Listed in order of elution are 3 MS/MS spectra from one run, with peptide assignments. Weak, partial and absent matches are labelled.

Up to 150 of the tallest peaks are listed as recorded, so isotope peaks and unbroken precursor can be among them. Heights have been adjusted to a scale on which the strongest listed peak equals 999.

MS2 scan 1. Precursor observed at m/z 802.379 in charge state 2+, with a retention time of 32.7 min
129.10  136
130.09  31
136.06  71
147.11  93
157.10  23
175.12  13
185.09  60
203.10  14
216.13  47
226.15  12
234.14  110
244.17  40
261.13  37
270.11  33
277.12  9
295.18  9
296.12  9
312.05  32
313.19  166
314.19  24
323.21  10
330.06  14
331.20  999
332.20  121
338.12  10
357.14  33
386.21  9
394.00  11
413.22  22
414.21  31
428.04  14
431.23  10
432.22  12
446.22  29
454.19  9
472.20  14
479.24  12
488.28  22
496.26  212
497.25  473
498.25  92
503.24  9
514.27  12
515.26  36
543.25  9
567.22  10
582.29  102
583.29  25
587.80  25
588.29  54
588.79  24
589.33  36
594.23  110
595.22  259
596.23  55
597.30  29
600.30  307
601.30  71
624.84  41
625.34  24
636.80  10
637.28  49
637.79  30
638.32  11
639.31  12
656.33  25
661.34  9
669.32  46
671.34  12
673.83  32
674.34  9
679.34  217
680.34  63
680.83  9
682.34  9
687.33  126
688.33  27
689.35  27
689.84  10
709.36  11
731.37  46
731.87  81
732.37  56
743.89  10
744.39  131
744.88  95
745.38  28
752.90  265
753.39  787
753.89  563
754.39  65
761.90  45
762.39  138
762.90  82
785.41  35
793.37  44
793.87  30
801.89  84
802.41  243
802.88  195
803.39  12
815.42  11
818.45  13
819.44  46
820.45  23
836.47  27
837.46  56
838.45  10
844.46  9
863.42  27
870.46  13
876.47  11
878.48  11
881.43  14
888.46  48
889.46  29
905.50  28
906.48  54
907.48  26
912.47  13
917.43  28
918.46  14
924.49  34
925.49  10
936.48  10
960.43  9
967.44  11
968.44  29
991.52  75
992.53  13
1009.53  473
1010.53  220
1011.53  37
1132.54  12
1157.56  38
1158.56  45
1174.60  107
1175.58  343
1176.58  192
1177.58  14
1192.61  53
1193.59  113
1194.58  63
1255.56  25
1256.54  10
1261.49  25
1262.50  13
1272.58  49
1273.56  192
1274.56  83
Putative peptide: KPSLS[Phospho]EKKT[Phospho]NPSK
Probability: 70%
Lower-ranked matches: KPS[Phospho]LS[Phospho]EKKTNPSK (confidence 15%); KPS[Phospho]LSEKKT[Phospho]NPSK (confidence 10%)
Measured neutral mass: 1602.743 Da
Fragment matches (best match):
| m/z | ion |
|---|---|
| 331.20 | y3 |
| 753.39 | prec-H3PO4(2+) |
| 753.89 | prec-H3PO4(2+) iso1 |
| 1175.58 | b10-H3PO4 |
| 1176.58 | b10-H3PO4 iso1 |
| 1273.56 | b10 |
| 313.19 | b3 |
| 129.10 | y1-H2O |
| 332.20 | y3 iso1 |
| 1193.59 | y10-H3PO4 |
| 234.14 | y2 |
| 147.11 | y1 |
| 1274.56 | b10 iso1 |
| 754.39 | prec-H3PO4(2+) iso2 |
| 185.09 | int PS |
| 588.29 | b10-H3PO4(2+) |
| 637.28 | b10(2+) |
| 216.13 | y2-H2O |
| 793.37 | prec-H2O(2+) |
| 130.09 | y1-NH3 |
| 637.79 | b10(2+) iso1 |
| 793.87 | prec-H2O(2+) iso1 |
| 597.30 | y10-H3PO4(2+) |
| 689.35 | y12-H3PO4(2+) |
| 314.19 | b3 iso1 |
| 157.10 | int PS-CO |
| 1177.58 | b10-H3PO4 iso2 |
| 226.15 | b2 |
| 1256.54 | b10-NH3 |
| 295.18 | b3-H2O |

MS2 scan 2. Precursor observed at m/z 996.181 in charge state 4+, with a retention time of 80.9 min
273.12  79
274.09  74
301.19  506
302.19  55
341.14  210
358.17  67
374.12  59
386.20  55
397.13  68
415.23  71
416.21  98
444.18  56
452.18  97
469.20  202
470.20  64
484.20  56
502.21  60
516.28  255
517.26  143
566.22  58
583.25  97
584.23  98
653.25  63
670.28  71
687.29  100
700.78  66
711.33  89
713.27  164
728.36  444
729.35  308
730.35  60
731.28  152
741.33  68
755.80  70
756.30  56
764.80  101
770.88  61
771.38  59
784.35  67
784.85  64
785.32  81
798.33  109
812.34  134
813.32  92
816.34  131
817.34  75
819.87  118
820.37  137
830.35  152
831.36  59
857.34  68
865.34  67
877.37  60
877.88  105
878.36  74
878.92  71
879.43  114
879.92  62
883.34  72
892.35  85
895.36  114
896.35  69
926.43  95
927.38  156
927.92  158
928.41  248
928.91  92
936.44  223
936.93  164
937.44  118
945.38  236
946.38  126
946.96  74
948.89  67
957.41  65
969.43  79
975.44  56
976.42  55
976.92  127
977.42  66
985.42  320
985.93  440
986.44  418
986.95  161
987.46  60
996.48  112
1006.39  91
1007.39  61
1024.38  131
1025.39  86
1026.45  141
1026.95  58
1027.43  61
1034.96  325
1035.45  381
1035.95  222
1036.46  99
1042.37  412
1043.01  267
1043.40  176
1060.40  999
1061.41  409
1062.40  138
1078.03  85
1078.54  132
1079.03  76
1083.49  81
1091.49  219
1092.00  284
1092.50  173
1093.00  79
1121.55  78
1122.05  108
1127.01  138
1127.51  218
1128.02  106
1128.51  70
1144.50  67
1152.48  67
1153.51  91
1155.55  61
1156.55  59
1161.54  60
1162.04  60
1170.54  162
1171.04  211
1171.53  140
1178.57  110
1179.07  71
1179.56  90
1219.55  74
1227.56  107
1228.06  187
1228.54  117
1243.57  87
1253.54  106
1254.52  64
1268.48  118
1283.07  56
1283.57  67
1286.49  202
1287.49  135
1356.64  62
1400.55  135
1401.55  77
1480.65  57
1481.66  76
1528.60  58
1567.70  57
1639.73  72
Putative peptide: EDEKGGDVDDPENQNSALVDTDASGGLTKES[Phospho]PDTNGPK
Probability: 99%
Lower-ranked matches: none close
Modifications: phosphorylation on S31 | Explained intensity: 67% | Measured neutral mass: 3980.695 Da | Stretches of unproven order: E1-E3, G5-D7, P11-E12, T21-D22, G25-L27, K29-E30, P32-D33, G36-K38
Fragment matches:
| m/z | ion |
|---|---|
| 1060.40 | b10 |
| 301.19 | y3 |
| 728.36 | y7 |
| 1061.41 | b10 iso1 |
| 1035.45 | y20(2+) iso1 |
| 1034.96 | y20(2+) |
| 985.42 | y19(2+) |
| 1092.00 | y21(2+) iso1 |
| 516.28 | y5 |
| 945.38 | b9 |
| 936.44 | y19-H3PO4(2+) |
| 1035.95 | y20(2+) iso2 |
| 1091.49 | y21(2+) |
| 1127.51 | y22(2+) iso1 |
| 341.14 | int PEN |
| 1286.49 | b12 |
| 469.20 | int PENQ |
| 1228.06 | y24(2+) iso1 |
| 1092.50 | y21(2+) iso2 |
| 936.93 | y19-H3PO4(2+) iso1 |
| 713.27 | b7-H2O |
| 1170.54 | y23(2+) |
| 927.92 | y18(2+) |
| 927.38 | b9-H2O |
| 731.28 | b7 |
| 830.35 | b8 |
| 1026.45 | y20-NH3(2+) |
| 1062.40 | b10 iso2 |
| 1127.01 | y22(2+) |
| 1400.55 | b13 |
| 1287.49 | b12 iso1 |
| 812.34 | b8-H2O |
| 1078.54 | y22-H3PO4(2+) iso1 |
| 976.92 | y19-H2O(2+) iso1 |
| 946.38 | b9 iso1 |
| 819.87 | y16(2+) |
| 1268.48 | b12-H2O |
| 879.43 | y18-H3PO4(2+) iso1 |
| 895.36 | y8 |
| 1178.57 | y24-H3PO4(2+) |
| 1122.05 | y23-H3PO4(2+) iso1 |
| 1227.56 | y24(2+) |
| 1253.54 | y11 |
| 1128.02 | y22(2+) iso2 |
| 764.80 | b14(2+) |
| 1036.46 | y20(2+) iso3 |
| 583.25 | int PENQN |
| 926.43 | y9-H3PO4 |
| 813.32 | b8-NH3 |
| 1006.39 | y9-H2O |
| 1179.56 | y24-H3PO4(2+) iso2 |
| 711.33 | y7-NH3 |
| 1078.03 | y22-H3PO4(2+) |
| 892.35 | b17-NH3(2+) |
| 273.12 | int NSA |
| 1093.00 | y21(2+) iso3 |
| 1121.55 | y23-H3PO4(2+) |
| 1401.55 | b13 iso1 |
| 1481.66 | y14 iso1 |
| 670.28 | int PENQNS |
| 878.92 | y18-H3PO4(2+) |
| 415.23 | y4 |
| 1179.07 | y24-H3PO4(2+) iso1 |
| 1128.51 | y22(2+) iso3 |
| 755.80 | b14-H2O(2+) |
| 784.35 | y15(2+) |
| 1152.48 | y10 |
| 1283.57 | y25-NH3(2+) iso1 |
| 358.17 | int KGGD |
| 948.89 | b18-NH3(2+) |
| 865.34 | b16(2+) |
| 700.78 | b13(2+) |
| 977.42 | y19-H2O(2+) iso2 |
| 957.41 | b18(2+) |
| 470.20 | int PENQ iso1 |
| 784.85 | y15(2+) iso1 |
| 879.92 | y18-H3PO4(2+) iso2 |
| 1155.55 | y11-H3PO4 |
| 770.88 | y16-H3PO4(2+) |
| 1007.39 | y9-H2O iso1 |
| 1162.04 | y23-H2O(2+) iso1 |
| 1161.54 | y23-H2O(2+) |
| 502.21 | b4 |
| 374.12 | b3 |
| 831.36 | b8 iso1 |
| 1156.55 | y11-H3PO4 iso1 |
| 771.38 | y16-H3PO4(2+) iso1 |
| 1528.60 | b14 |
| 1026.95 | y20-NH3(2+) iso1 |
| 1567.70 | y15 |
| 1480.65 | y14 |
| 756.30 | b14-H2O(2+) iso1 |
| 1283.07 | y25-NH3(2+) |
| 484.20 | b4-H2O |
| 386.20 | int NSAL |
| 976.42 | y19-H2O(2+) |
| 302.19 | y3 iso1 |

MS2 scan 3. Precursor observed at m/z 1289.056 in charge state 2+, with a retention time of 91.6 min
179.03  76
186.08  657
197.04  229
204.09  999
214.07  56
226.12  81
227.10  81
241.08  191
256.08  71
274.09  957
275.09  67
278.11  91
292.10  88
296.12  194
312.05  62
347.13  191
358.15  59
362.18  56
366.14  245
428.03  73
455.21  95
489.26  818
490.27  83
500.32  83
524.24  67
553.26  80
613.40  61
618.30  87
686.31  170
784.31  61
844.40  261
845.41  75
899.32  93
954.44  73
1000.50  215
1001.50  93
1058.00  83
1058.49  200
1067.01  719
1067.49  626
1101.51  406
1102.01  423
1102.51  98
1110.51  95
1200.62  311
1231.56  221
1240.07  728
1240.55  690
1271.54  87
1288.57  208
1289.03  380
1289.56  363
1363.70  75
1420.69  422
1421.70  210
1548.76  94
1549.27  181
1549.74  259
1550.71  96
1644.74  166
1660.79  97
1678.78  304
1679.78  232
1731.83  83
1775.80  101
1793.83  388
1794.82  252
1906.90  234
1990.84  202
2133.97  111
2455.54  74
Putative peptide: YNS[Phospho]PELDEEGYSIRPEEPGSTK
Probability: 99%
Lower-ranked matches: none close
Modifications: phosphorylation on S3 | Explained intensity: 50% | Measured neutral mass: 2576.097 Da | Stretches of unproven order: Y1-N2, P4-E5, S12-I13, P15-E16, P18-K22
Fragment matches:
| m/z | ion |
|---|---|
| 489.26 | y5 |
| 1240.07 | prec-H3PO4(2+) |
| 1067.01 | y19(2+) |
| 1102.01 | y20-H3PO4(2+) iso1 |
| 1420.69 | y13 |
| 1101.51 | y20-H3PO4(2+) |
| 1793.83 | y16 |
| 1200.62 | y11 |
| 1678.78 | y15 |
| 844.40 | y8 |
| 1549.74 | y14 |
| 1794.82 | y16 iso1 |
| 1906.90 | y17 |
| 1679.78 | y15 iso1 |
| 1000.50 | y9 |
| 1421.70 | y13 iso1 |
| 1990.84 | b17-H3PO4 |
| 1058.49 | y19-NH3(2+) |
| 347.13 | b3-H3PO4 |
| 686.31 | b6-H3PO4 |
| 1775.80 | y16-H2O |
| 1102.51 | y20-H3PO4(2+) iso2 |
| 1660.79 | y15-H2O |
| 455.21 | int PELD |
| 1001.50 | y9 iso1 |
| 899.32 | b7 |
| 278.11 | b2 |
| 618.30 | y6 |
| 490.27 | y5 iso1 |
| 1058.00 | y19-H2O(2+) |
| 227.10 | int PE |
| 1363.70 | y12 |
| 845.41 | y8 iso1 |

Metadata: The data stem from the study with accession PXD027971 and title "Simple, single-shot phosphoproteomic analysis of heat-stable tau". Species listed for the study: Macaca mulatta and Rattus norvegicus. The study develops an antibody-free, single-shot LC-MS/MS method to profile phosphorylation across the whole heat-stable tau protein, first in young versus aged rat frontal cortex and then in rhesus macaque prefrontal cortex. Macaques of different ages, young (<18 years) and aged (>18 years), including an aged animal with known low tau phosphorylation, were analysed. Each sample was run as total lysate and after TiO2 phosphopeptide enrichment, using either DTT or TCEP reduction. Experimental condition: material: dorsolateral prefrontal cortex; time: 28.6 years of age; age group: aged; extract: heat-stable fraction, TiO2 phosphopeptide enrichment. Proteins were subjected to digestion with trypsin. Measurements were performed with Q Exactive as the instrument.